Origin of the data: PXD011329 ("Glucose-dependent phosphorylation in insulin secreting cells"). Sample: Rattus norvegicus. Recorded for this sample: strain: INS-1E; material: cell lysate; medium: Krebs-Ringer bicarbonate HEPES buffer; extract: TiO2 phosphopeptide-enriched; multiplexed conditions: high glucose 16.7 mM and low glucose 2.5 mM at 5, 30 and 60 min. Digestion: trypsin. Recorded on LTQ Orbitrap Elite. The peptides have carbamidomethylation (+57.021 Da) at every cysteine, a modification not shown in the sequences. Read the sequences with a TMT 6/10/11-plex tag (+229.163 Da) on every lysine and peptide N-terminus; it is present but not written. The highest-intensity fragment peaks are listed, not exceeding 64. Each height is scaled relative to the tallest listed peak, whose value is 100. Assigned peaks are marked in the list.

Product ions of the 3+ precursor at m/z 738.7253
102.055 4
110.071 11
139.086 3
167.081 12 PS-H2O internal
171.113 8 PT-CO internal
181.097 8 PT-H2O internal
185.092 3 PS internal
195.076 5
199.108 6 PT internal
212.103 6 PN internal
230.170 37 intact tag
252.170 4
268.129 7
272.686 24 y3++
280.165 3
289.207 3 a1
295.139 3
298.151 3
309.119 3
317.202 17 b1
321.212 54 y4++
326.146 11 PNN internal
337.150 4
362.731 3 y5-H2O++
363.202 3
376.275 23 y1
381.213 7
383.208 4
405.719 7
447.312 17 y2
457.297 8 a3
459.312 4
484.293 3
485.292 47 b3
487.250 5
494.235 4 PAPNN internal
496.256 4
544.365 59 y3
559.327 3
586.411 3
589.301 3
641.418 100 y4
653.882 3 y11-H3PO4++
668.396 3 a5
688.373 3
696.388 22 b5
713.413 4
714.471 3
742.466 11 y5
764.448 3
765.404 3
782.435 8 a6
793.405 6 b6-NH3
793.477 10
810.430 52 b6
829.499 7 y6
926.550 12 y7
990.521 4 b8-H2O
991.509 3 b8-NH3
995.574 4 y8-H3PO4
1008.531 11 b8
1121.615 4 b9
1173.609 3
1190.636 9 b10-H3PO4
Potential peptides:
1. SPAPNNPTLS[Phospho]PSTPPAK [99%]
Modified residues: phosphorylation on S10
Elemental formula: C89[13C]8H159N22[15N]2O32P
Calculated monoisotopic mass: 2213.1499 Da
Precursor mass error: +1.9 ppm
Intensity explained: 83%
Cleavages seen: 13 of 16
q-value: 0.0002
Species: Rattus norvegicus
Measured neutral mass: 2213.154 Da